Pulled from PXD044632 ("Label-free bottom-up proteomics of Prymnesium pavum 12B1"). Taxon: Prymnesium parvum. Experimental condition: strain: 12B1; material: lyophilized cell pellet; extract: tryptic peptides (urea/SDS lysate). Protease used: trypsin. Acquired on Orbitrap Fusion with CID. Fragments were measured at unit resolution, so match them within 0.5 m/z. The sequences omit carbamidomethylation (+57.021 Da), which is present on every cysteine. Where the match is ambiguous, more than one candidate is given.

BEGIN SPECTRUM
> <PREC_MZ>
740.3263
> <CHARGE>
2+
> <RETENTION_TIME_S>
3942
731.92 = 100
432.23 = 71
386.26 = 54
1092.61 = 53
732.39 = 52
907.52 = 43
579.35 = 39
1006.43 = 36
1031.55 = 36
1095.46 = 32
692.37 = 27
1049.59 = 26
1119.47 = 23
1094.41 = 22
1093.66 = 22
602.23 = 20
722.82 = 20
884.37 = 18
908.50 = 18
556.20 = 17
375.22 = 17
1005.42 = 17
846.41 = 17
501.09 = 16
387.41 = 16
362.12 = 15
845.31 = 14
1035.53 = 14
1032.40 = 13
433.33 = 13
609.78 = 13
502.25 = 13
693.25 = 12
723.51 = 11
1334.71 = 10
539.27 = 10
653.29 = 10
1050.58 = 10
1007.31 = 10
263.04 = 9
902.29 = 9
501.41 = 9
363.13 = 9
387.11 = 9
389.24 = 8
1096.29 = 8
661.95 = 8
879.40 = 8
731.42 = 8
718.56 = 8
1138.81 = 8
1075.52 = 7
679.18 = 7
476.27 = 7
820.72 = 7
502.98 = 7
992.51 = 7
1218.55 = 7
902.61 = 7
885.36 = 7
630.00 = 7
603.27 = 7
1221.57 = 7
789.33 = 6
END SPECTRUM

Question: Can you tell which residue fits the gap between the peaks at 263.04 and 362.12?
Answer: The spacing comes out at 99.08. That corresponds to valine (V), residue mass 99.07.

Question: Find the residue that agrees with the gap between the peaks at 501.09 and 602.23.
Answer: Gap 101.14: threonine (T), residue mass 101.05.

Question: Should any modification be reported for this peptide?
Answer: Nope.

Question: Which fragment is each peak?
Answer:
386.26,y_3 +PNR
501.09,y_4 +D
602.23,y_5 +T
845.31,y_7 +DQ
1005.42,y_8 +C
263.04,b_2 +FD
362.12,b_3 +V
1094.41,b_9
731.42,prec-H2O++
387.11,y_3 iso1
603.27,y_5 iso1

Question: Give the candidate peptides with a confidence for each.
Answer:
#1 FDVLCDQTDPNR, 99%